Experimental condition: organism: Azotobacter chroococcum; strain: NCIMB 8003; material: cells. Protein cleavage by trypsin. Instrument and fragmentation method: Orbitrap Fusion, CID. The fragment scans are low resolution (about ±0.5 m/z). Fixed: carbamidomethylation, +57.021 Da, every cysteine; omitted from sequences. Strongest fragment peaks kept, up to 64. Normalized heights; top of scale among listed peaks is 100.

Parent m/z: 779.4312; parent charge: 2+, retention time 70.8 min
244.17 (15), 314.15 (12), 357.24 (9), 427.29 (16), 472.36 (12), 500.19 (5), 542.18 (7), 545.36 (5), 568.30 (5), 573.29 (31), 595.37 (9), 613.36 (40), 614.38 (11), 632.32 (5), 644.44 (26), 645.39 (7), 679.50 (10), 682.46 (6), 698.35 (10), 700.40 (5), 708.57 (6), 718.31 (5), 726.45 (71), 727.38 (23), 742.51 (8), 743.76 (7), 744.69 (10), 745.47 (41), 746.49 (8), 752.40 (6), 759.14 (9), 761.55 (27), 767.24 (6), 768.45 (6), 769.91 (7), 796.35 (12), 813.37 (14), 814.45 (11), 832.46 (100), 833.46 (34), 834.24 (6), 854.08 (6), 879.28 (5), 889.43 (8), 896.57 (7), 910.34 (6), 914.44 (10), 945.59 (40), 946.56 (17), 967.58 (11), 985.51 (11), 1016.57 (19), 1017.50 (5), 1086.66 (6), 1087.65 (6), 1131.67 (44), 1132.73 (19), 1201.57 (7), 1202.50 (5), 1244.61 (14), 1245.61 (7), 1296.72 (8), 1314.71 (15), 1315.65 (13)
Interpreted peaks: y2 244.17, b3 314.15, y3 357.24, b4 427.29, y4 472.36, b5 542.18, y5 573.29, b6-H2O 595.37, b6 613.36, b6 isotope 614.38, y6 644.44, y6 isotope 645.39, y13++ 679.50, b7-H2O 708.57, b7 726.45, b7 isotope 727.38, y7 745.47, y7 isotope 746.49, b8 813.37, y8 832.46, y8 isotope 833.46, b9-H2O 896.57, b9 914.44, y9 945.59, y9 isotope 946.56, b10-H2O 967.58, b10 985.51, y10 1016.57, y10 isotope 1017.50, b11 1086.66, y11 1131.67, y11 isotope 1132.73, b12 1201.57, b12 isotope 1202.50, y12 1244.61, y12 isotope 1245.61, b13-H2O 1296.72, b13 1314.71, b13 isotope 1315.65
Best candidate: AELIDAISTATDLPK - 99%
Modifications: none
Molecular formula: C68H116N16O25
Monoisotopic mass: 1556.8298 Da
Mass error: +11.6 ppm
Bond coverage: 12 of 14
Residues the ladder does not order: A1-E2, P14-K15